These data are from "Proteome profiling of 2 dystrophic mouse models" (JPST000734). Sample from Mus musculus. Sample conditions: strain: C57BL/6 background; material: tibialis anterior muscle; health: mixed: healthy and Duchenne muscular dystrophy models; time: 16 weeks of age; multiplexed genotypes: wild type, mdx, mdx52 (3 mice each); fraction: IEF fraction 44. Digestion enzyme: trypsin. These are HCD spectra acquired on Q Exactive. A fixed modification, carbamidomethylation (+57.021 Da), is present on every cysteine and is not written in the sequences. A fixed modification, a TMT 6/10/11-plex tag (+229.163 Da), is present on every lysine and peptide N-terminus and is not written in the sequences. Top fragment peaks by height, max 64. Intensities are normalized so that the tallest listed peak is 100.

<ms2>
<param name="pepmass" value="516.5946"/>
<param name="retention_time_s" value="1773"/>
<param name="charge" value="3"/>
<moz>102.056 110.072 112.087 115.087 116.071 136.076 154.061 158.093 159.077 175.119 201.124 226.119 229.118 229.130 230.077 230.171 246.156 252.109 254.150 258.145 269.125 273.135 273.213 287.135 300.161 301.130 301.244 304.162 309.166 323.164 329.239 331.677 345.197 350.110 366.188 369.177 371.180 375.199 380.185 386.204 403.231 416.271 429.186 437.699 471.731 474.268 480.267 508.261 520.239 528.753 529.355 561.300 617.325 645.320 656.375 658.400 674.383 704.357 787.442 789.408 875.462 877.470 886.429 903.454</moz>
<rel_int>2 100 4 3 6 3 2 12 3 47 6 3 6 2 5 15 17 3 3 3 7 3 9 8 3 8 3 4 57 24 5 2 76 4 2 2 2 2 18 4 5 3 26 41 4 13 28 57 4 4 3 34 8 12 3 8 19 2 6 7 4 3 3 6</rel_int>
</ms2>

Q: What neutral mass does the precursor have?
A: 1546.762 Da, i.e. (m/z − 1.00728) × 3.

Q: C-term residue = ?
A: Arginine [R].

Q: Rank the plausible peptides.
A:
1) DYHNDLSAVER: 0.99

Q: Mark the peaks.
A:
mz,ion
175.119,y1
304.162,y2
403.231,y3
474.268,y4
561.300,y5
674.383,y6
789.408,y7
903.454,y8
345.197,b1
508.261,b2
645.320,b3
323.164,b3^2+
380.185,b4^2+
437.699,b5^2+
158.093,y1-17
287.135,y2-17
386.204,y3-17
656.375,y6-18
886.429,y8-17
371.180,b4-18^2+
429.186,b5-17^2+
528.753,b7-18^2+
480.267,a2
617.325,a3
159.077,int. SA
201.124,int. LS
229.118,int. DL
230.077,int. ND
252.109,int. HN
258.145,int. SAV
273.135,int. YH-28
301.130,int. YH
102.056,imm(E)
110.072,imm(H)
112.087,imm(R-17)
136.076,imm(Y)
230.171,cleaved tag